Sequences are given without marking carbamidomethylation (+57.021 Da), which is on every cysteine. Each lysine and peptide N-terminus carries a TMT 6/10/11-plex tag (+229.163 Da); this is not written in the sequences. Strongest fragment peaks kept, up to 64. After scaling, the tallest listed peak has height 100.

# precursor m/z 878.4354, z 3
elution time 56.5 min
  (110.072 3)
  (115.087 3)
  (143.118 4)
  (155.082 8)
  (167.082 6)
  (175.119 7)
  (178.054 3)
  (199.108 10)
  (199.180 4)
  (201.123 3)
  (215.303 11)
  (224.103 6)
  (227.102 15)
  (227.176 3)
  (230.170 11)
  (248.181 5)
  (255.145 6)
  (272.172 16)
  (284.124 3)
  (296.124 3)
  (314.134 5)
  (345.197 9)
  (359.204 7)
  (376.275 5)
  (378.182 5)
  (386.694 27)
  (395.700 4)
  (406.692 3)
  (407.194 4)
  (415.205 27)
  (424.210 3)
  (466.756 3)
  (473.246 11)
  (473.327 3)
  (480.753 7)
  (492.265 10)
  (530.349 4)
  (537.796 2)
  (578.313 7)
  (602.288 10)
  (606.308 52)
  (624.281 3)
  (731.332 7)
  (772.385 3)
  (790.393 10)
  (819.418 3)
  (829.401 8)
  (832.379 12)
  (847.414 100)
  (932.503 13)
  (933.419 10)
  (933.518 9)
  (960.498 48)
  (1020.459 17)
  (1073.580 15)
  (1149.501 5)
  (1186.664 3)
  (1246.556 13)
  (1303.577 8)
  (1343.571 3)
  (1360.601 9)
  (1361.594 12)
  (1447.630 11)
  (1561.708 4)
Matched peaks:
  155.08 internal GP
  175.12 y1
  199.11 internal PE-CO
  199.18 internal II-CO
  201.12 internal LS
  227.10 internal PE
  227.18 internal II
  230.17 whole tag
  255.15 y2-NH3
  272.17 y2
  284.12 internal GPE
  296.12 internal PES-H2O
  314.13 internal PES
  345.20 b1
  359.20 y3
  473.25 y4
  492.27 b2
  578.31 a3
  602.29 y5
  606.31 b3
  731.33 y6
  772.39 b5-H2O
  790.39 b5
  819.42 a6
  829.40 b6-H2O
  832.38 y7
  847.41 b6
  932.50 a7
  933.42 y8
  960.50 b7
  1020.46 y9
  1073.58 b8
  1149.50 y10
  1186.66 b9
  1246.56 y11
  1303.58 y12
  1343.57 y13-NH3
  1360.60 y13
  1361.59 y13 isotope
  1447.63 y14
Leading candidate: DFNPSGIILSGGPESTTEENSPR
Confidence: 99%
Molecular formula: C109[13C]4H178N29[15N]O42
Matched intensity: 77%
Precursor neutral mass: 2632.284 Da

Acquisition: Enzyme used for proteolysis: trypsin.